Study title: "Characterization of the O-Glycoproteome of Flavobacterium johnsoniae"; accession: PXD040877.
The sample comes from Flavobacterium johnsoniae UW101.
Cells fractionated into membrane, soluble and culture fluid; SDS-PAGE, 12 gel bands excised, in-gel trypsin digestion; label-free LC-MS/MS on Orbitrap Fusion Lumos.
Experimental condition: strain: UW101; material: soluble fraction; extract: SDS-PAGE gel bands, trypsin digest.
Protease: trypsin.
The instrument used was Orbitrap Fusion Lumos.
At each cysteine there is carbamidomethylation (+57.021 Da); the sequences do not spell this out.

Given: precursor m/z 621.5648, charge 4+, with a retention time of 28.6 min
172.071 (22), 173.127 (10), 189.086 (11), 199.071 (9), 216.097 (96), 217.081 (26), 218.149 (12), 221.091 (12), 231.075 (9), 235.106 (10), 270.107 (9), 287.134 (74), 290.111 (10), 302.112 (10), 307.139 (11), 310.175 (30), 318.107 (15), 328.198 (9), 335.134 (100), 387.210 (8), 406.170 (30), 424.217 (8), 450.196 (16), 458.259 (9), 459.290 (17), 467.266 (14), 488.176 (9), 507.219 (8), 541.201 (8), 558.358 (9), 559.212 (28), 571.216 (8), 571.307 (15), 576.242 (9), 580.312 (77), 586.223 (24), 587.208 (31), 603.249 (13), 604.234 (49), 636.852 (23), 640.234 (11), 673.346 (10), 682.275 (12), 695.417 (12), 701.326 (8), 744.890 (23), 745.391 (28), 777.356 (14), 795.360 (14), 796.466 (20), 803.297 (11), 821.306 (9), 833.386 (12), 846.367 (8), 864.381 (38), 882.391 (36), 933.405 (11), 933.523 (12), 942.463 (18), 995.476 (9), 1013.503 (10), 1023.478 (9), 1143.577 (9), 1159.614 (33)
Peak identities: 218.149 y2, 459.290 y4, 558.358 y5, 695.417 y6, 796.466 y7, 933.523 y8, 467.266 y8 2+, 1159.614 y10, 580.312 y10 2+, 387.210 y10 3+, 636.852 y11 2+, 744.890 y13 2+, 682.275 b7, 795.360 b8, 882.391 b9, 995.476 b10, 328.198 y3-H2O, 458.259 y8-H2O 2+, 571.307 y10-H2O 2+, 777.356 b8-H2O, 864.381 b9-H2O, 216.097 a3, 745.391 y13 2+ M+1
Match: GGEEAHTLSISELPEHTHVLQAK
Posterior probability: 0.99
Modified residues: none
Theoretical neutral mass: 2482.2452 Da
Precursor error: -6.1 ppm
Explained intensity: 42%
Protein: Phage Tail Collar domain protein (Fjoh_2682, A5FGG5)
Protein positions: 76-98
Taxon: Flavobacterium johnsoniae
Observed mass: 2482.230 Da